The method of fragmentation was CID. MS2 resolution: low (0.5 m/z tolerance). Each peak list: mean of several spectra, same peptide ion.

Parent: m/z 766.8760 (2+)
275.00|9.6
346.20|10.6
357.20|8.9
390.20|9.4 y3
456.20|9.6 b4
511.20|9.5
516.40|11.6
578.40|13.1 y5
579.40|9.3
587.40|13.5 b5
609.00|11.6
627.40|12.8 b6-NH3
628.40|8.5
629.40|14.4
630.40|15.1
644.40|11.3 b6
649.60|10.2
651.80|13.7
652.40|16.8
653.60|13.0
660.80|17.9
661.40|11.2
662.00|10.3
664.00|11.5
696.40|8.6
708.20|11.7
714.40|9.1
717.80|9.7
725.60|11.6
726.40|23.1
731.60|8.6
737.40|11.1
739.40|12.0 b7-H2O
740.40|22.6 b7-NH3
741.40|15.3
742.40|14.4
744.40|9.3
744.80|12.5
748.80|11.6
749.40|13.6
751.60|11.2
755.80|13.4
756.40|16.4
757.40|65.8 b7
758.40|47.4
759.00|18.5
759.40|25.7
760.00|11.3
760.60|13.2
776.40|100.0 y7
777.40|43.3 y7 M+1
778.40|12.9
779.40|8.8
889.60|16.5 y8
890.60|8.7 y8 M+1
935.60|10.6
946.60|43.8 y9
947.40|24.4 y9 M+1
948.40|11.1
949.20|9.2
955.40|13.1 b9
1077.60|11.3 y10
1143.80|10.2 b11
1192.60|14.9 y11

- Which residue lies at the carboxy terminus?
  Lysine, i.e. K.

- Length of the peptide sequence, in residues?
  Residues: 14.

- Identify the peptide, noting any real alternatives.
  1) VLQDMGLPTGMDQK (near certain)

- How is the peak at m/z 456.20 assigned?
  The m/z 456.20 peak is b4, meaning the first 4 residues (VLQD), charge 1+.